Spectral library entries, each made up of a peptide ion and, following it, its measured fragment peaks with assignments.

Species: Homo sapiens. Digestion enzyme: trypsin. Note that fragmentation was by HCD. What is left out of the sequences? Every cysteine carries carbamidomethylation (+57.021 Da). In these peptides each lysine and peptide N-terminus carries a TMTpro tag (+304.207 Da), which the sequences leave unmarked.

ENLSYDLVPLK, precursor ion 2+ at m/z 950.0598
110.071 → 8
114.058 → 3
120.081 → 4
136.076 → 7 immonium Y
175.119 → 5
183.148 → 2
227.742 → 2
227.758 → 3
228.134 → 2 int(NL)
230.171 → 12
232.177 → 4
233.180 → 7
235.119 → 2
290.184 → 2
305.215 → 11 intact tag
323.225 → 2
366.128 → 3 int(SYD)
388.289 → 5
406.264 → 4 a_1
418.298 → 2
434.258 → 16 b_1
450.315 → 3
451.321 → 35 y_1
479.211 → 2 int(LSYD)
500.320 → 2
501.320 → 3
505.332 → 2
506.334 → 3
520.305 → 2 a_2
548.300 → 18 b_2
548.374 → 2
564.404 → 6 y_2
574.386 → 2
590.348 → 2
633.390 → 9 a_3
660.453 → 3
661.384 → 17 b_3
661.456 → 100 y_3
720.418 → 3 a_4
730.409 → 5 b_4-H2O
748.418 → 15 b_4
760.525 → 10 y_4
849.423 → 2
873.606 → 4 y_5
883.486 → 3 a_5
893.469 → 3 b_5-H2O
901.418 → 2
911.479 → 6 b_5
988.633 → 3 y_6
1008.492 → 2 b_6-H2O
1009.478 → 4 b_6-NH3
1026.506 → 60 b_6
1111.593 → 7 a_7
1121.582 → 2 b_7-H2O
1122.568 → 2 b_7-NH3
1138.591 → 2
1139.589 → 40 b_7
1210.662 → 4 a_8
1220.645 → 2 b_8-H2O
1221.642 → 3 b_8-NH3
1238.656 → 27 b_8
1737.950 → 3
1738.965 → 4
1743.971 → 2
Match probability: 99%

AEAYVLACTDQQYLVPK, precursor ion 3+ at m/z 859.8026
110.071 → 5
120.081 → 20
136.075 → 11 immonium Y
167.081 → 3
175.119 → 3
184.108 → 3
199.107 → 6
212.103 → 14
217.082 → 4 int(TD)
227.102 → 12
230.171 → 7
232.075 → 4 int(AC)
233.180 → 3
240.098 → 3
244.092 → 4 int(DQ)
257.124 → 3 int(QQ)
262.085 → 3 int(CT)
264.134 → 3 int(QY-CO)
292.129 → 3 int(QY)
298.139 → 4
305.215 → 7 intact tag
363.166 → 3
370.201 → 3
376.253 → 4 b_1
377.112 → 4 int(CTD)
381.177 → 21
388.288 → 5
403.161 → 2
418.300 → 4
419.259 → 3
419.736 → 9
451.321 → 17 y_1
476.278 → 11
505.170 → 3 int(CTDQ)
505.294 → 7 b_2
511.796 → 5
539.369 → 3
547.371 → 3
548.373 → 100 y_2
576.331 → 12 b_3
647.440 → 12 y_3
700.842 → 3
711.402 → 3 a_4
713.395 → 5
719.365 → 23
739.395 → 33 b_4
760.527 → 5 y_4
804.453 → 6
827.906 → 3
828.406 → 4
832.448 → 22
838.463 → 46 b_5
907.426 → 3
909.939 → 3
923.584 → 4 y_5
927.489 → 6
951.545 → 28 b_6
979.517 → 15
980.521 → 20
1022.584 → 19 b_7
1182.614 → 5 b_8
1191.615 → 5
1398.696 → 3 b_10
1399.692 → 3 b_10 13C
Match probability: 99%

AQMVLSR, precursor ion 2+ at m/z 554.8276
110.071 → 3
112.087 → 7 immonium R-NH3
115.087 → 3
116.071 → 5
136.076 → 2
157.108 → 2 y_1-H2O
158.092 → 13 y_1-NH3
175.119 → 51 y_1
200.102 → 2
201.123 → 3
203.121 → 2
227.114 → 2
227.754 → 2
230.171 → 7
233.182 → 3
245.124 → 13 y_2-NH3
260.106 → 7
262.151 → 9 y_2
305.216 → 4 intact tag
318.179 → 2
348.258 → 5 a_1
358.209 → 7 y_3-NH3
359.175 → 8 int(QMV)
375.235 → 9 y_3
376.254 → 10 b_1
451.320 → 2
472.258 → 2 int(QMVL)
474.302 → 6 y_4
504.311 → 29 b_2
545.287 → 2
545.821 → 6 p-H2O++
549.298 → 3
577.289 → 2
579.301 → 3
605.343 → 6 y_5
607.360 → 5 a_3
622.336 → 3
635.351 → 48 b_3
664.390 → 2
706.426 → 6 a_4
716.377 → 3 y_6-NH3
733.401 → 9 y_6
734.419 → 34 b_4
804.440 → 5
847.501 → 8 b_5
861.464 → 4
876.471 → 6
879.482 → 11
888.481 → 2
929.492 → 6
930.486 → 14
933.499 → 7
934.499 → 13
936.504 → 13
946.512 → 31
947.510 → 74
948.509 → 91
951.520 → 79
953.527 → 100
974.504 → 2
975.509 → 5
977.502 → 4
978.512 → 7
980.521 → 6
Match probability: 99%

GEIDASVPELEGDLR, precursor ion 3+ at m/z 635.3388
141.066 → 5 int(AS-H2O)
156.113 → 2
158.092 → 3 y_1-NH3
159.076 → 4 int(AS)
159.113 → 2
169.061 → 2
175.119 → 16 y_1
187.071 → 2 int(DA)
197.129 → 2 int(VP)
199.108 → 21 int(PE-CO)
215.139 → 2 int(EI-CO)
227.103 → 30 int(PE)
229.118 → 7 int(ID)
238.082 → 3
243.134 → 3 int(EI)
256.093 → 14
271.176 → 4 y_2-NH3
279.683 → 4
288.203 → 78 y_2
298.187 → 2
302.098 → 2 int(EGD)
302.686 → 2
305.215 → 2 intact tag
340.187 → 8 int(PEL)
360.200 → 4
362.238 → 4 b_1
415.182 → 3 int(LEGD)
430.230 → 2
443.224 → 2 y_4-NH3
460.251 → 12 y_4
463.285 → 3 a_2
464.740 → 9 y_8++
469.230 → 4 int(PELE)
490.274 → 2
491.280 → 47 b_2
535.307 → 3
576.369 → 4 a_3
586.353 → 2 b_3-H2O
589.293 → 12 y_5
604.364 → 33 b_3
623.266 → 2
641.276 → 8 int(PELEGD)
685.353 → 2 y_6-NH3
701.381 → 3 b_4-H2O
702.377 → 35 y_6
715.397 → 2
718.392 → 2
719.391 → 61 b_4
762.433 → 2 a_5
790.428 → 23 b_5
813.408 → 4 y_7-H2O
831.418 → 22 y_7
849.464 → 7 a_6
858.447 → 2
859.449 → 64 b_6-H2O
877.460 → 31 b_6
910.461 → 2 y_8-H2O
911.451 → 4 y_8-NH3
928.471 → 100 y_8
948.536 → 3 a_7
958.517 → 5 b_7-H2O
976.526 → 3 b_7
1027.537 → 2 y_9
1114.573 → 2 y_10
Match probability: 99%